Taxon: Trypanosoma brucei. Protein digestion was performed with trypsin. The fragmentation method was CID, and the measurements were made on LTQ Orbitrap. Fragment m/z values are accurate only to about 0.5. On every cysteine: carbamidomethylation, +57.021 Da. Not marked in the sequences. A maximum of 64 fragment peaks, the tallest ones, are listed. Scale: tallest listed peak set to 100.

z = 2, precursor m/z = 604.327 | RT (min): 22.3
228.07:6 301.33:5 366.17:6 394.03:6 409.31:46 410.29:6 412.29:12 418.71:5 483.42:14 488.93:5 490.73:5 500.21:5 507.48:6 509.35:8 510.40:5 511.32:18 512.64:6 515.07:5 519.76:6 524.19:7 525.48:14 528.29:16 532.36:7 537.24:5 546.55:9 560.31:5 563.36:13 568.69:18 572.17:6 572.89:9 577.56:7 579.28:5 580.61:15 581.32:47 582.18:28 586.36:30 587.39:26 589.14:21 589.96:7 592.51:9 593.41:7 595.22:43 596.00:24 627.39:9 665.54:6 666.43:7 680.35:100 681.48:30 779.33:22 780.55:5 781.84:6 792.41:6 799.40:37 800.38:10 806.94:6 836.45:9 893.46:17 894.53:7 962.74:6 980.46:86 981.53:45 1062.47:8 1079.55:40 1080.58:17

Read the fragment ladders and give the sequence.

The uncharged mass of the precursor at m/z 604.327 (2+) is 1206.639 Da.

We read the y series from the C-terminus, starting from water plus a proton (19.018):
y? 409.31: +390.29 = a gap, left open
y? 524.19: +114.88 = D
y? 581.32: +57.13 = G
y? 680.35: +99.03 = V
y? 779.33: +98.98 = V
y? 893.46: +114.13 = N
y? 980.46: +87.00 = S
y? 1079.55: +99.09 = V
From the final y ion to the full peptide (MH+): 128.10 = K/Q

The b ions, taken from the N-terminus, build up from a proton (1.007):
b2 228.07: +227.06 = possibly A + R, or K/Q + V, or L/I + N
b? 528.29: +300.22 = possibly H + Y, or N + W
b? 627.39: +99.10 = V
b? 799.40: +172.01 = possibly A + T, or D + G
How far from the last b ion to MH+ minus water? 390.24 = a gap, left open

Sequence with mass gaps: (K/Q)VSNVVGD[390.29 Da].

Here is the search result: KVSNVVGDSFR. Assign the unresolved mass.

390.29 = SFR (calculated 390.202)
The whole peptide comes to 1206.636 Da, against 1206.639 measured.

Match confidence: 0.99
Labelled peaks: 680.35 (y6), 980.46 (y9), 581.32 (y5), 409.31 (y3), 981.53 (y9+i), 595.22 (p-H2O²⁺), 1079.55 (y10), 799.40 (b8), 681.48 (y6+i), 779.33 (y7), 511.32 (b5-NH3), 893.46 (y8), 1080.58 (y10+i), 528.29 (b5), 412.29 (b4-NH3), 800.38 (b8+i), 627.39 (b6), 1062.47 (y10-NH3), 524.19 (y4), 894.53 (y8+i), 666.43 (b7-H2O), 228.07 (b2), 410.29 (y3+i), 490.73 (y9²⁺)